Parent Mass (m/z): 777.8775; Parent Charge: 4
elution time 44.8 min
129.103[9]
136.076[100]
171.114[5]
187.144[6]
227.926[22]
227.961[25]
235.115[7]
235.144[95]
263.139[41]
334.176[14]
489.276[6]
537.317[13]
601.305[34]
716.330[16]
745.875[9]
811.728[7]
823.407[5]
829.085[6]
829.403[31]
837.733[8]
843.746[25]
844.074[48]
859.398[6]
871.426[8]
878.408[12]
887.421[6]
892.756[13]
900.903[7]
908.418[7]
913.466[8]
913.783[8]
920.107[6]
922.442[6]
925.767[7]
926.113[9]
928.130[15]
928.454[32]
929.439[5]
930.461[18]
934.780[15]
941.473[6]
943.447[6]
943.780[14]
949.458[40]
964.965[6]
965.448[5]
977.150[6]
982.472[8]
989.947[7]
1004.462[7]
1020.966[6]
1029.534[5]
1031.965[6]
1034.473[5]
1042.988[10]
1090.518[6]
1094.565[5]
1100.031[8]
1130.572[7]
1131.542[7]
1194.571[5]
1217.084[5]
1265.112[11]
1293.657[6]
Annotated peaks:
| m/z | ion |
|---|---|
| 136.076 | imm Y |
| 171.114 | VA internal |
| 235.144 | a2 |
| 263.139 | b2 |
| 334.176 | b3 |
| 601.305 | y6 |
| 716.330 | y7 |
| 829.403 | y8 |
| 843.746 | y24³⁺ |
| 844.074 | y24³⁺ isotope |
| 892.756 | y25³⁺ |
| 908.418 | b17²⁺ |
| 925.767 | y26³⁺ |
| 930.461 | y9 |
| 949.458 | y27³⁺ |
| 982.472 | y28³⁺ |
| 989.947 | b18²⁺ |
| 1029.534 | y10 |
| 1031.965 | b19-NH3²⁺ |
| 1034.473 | y20-NH3²⁺ |
| 1042.988 | y20²⁺ |
| 1090.518 | y21-H2O²⁺ |
| 1130.572 | y11 |
| 1131.542 | b21-H2O²⁺ |
| 1265.112 | y24²⁺ |
| 1293.657 | y12 |
Likeliest peptide: YVAVM[+15.9949]PPHIGEQPLTGAYTVTLDGQGPSR with a potassium ion in place of a proton (+37.956 Da) (unlocalised) (uncertain)

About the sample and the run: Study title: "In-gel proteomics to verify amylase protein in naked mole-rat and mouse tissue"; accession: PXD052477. The study covers Mus musculus and Heterocephalus glaber. Sample details: extract: in-gel tryptic digest. The digest was prepared with trypsin. Fragmentation by HCD; spectra measured on Orbitrap Exploris 480.